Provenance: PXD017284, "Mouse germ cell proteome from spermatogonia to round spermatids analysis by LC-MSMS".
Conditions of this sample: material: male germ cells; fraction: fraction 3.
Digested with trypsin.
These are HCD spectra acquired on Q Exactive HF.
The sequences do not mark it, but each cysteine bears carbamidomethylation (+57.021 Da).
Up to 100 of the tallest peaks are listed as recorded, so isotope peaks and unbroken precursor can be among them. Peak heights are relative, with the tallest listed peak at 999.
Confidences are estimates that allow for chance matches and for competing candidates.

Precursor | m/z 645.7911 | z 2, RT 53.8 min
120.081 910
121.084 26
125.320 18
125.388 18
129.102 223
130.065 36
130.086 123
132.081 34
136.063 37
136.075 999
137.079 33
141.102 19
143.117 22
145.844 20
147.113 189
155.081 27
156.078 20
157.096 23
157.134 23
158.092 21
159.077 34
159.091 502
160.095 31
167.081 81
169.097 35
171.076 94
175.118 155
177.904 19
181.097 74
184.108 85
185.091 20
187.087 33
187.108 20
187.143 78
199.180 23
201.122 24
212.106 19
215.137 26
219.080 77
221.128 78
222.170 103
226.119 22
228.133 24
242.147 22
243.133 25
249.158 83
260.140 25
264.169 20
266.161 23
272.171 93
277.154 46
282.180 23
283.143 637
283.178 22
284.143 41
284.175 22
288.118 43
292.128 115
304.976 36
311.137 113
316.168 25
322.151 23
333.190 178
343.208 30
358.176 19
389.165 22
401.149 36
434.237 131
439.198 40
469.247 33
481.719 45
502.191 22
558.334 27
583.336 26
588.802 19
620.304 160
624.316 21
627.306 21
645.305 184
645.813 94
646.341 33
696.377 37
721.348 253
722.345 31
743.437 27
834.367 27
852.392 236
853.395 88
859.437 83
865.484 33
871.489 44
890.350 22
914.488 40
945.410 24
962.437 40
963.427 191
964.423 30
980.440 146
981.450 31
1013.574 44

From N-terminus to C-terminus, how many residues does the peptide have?
Peptide length = 10 residues.

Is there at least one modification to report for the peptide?
Modifications to report: none.

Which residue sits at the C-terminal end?
Lysine, written K.

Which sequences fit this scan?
{"FYQMTGETWK": "confident"}

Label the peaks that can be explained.
| m/z | ion |
|---|---|
| 120.08 | F immonium |
| 121.08 | F immonium isotope |
| 129.10 | y(1)-H2O |
| 130.09 | y(1)-NH3 |
| 136.08 | Y immonium |
| 137.08 | Y immonium isotope |
| 147.11 | y(1) |
| 159.08 | int(TG) |
| 159.09 | W immonium |
| 160.10 | W immonium isotope |
| 283.14 | a(2) |
| 284.14 | a(2) isotope |
| 288.12 | int(TGE) |
| 292.13 | int(YQ) |
| 311.14 | b(2) |
| 316.17 | y(2)-NH3 |
| 333.19 | y(2) |
| 389.17 | int(TGET) |
| 434.24 | y(3) |
| 439.20 | b(3) |
| 481.72 | y(8)-H2O^2+ |
| 620.30 | y(5) |
| 721.35 | y(6) |
| 722.35 | y(6) isotope |
| 834.37 | y(7)-H2O |
| 852.39 | y(7) |
| 853.40 | y(7) isotope |
| 962.44 | y(8)-H2O |
| 963.43 | y(8)-NH3 |
| 964.42 | y(8)-NH3 isotope |
| 980.44 | y(8) |
| 981.45 | y(8) isotope |

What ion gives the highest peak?
The peak at m/z 136.075 belongs to Y immonium, i.e. the immonium ion of tyrosine.